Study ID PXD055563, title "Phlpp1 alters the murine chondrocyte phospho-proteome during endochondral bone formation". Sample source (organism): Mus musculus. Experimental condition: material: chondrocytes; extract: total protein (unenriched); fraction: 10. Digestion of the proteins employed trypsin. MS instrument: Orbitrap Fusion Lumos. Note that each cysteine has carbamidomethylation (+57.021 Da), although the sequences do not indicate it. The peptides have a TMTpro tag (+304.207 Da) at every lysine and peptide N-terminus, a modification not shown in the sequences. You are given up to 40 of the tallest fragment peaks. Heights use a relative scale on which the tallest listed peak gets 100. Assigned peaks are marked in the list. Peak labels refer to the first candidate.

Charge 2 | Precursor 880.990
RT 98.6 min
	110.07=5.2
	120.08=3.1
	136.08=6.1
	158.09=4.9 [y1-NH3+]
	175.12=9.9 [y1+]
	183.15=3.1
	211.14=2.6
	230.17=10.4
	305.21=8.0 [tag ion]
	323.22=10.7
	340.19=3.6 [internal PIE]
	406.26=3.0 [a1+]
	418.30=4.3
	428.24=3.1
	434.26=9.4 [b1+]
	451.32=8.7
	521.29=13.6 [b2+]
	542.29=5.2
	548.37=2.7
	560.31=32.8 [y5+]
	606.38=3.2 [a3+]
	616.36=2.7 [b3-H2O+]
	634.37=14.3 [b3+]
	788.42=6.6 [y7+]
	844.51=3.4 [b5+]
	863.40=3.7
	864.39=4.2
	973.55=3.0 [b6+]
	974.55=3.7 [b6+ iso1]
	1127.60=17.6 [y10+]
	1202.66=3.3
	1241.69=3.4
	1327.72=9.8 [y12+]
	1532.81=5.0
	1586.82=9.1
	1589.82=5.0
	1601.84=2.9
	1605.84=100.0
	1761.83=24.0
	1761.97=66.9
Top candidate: ESLPIELDQLSGR (high)
Calculated monoisotopic mass: 1759.9641 Da; Bond coverage: 7 of 12; Taxon: Mus musculus; Neutral mass: 1759.965 Da